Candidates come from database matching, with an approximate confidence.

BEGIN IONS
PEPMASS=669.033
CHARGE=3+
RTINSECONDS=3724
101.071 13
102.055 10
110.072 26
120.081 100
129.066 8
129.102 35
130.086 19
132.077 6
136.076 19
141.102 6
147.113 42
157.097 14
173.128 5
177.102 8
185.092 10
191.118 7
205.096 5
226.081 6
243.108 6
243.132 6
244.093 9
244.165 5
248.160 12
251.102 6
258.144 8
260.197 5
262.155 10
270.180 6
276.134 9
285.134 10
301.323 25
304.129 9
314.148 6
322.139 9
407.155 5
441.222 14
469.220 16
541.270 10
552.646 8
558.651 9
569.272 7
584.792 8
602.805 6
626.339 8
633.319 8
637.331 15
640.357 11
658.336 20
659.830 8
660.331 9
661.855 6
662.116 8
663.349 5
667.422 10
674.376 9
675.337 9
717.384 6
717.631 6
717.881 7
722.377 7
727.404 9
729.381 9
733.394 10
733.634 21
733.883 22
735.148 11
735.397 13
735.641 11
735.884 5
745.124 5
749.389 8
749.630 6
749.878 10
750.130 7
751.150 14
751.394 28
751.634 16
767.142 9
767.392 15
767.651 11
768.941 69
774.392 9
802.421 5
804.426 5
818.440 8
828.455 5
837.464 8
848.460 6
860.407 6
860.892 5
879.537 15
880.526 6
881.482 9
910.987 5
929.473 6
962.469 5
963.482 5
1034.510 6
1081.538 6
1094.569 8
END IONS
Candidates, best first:
- SPFHPGVLGSRVLPPSTEK: probable, 90%
PTMs: none; Chemical formula: C91H145N25O26; Calculated mass: 2004.0793 Da; Explained intensity: 38%; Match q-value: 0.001; Observed mass: 2004.077 Da; Order not fixed by the main ion series: S1-P2, P5-L13, P14-E18
What each peak is: 147.11: y1; 658.34: y6; 768.94: y15++; 837.46: y16++; 558.65: y16+++; 910.99: y17++; 185.09: b2; 469.22: b4; 674.38: b13++; 129.10: y1-H2O; 130.09: y1-NH3; 258.14: y2-H2O; 828.46: y16-H2O++; 314.15: b3-H2O; 157.10: a2; 441.22: a4; 663.35: precursor-NH3+++; 270.18: internal GVL; 102.06: imm(E); 110.07: imm(H); 120.08: imm(F)

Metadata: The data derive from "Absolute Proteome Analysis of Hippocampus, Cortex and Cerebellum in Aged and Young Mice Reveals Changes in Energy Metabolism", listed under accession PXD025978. This sample is of Mus musculus origin. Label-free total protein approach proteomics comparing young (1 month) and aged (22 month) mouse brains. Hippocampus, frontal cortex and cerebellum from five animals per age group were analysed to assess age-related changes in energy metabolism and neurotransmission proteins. Sample conditions: strain: C57BL/10J; extract: SDS lysate, MED FASP LysC and trypsin digest. Proteins were digested with trypsin. Instrument: Q Exactive HF (fragmentation by HCD).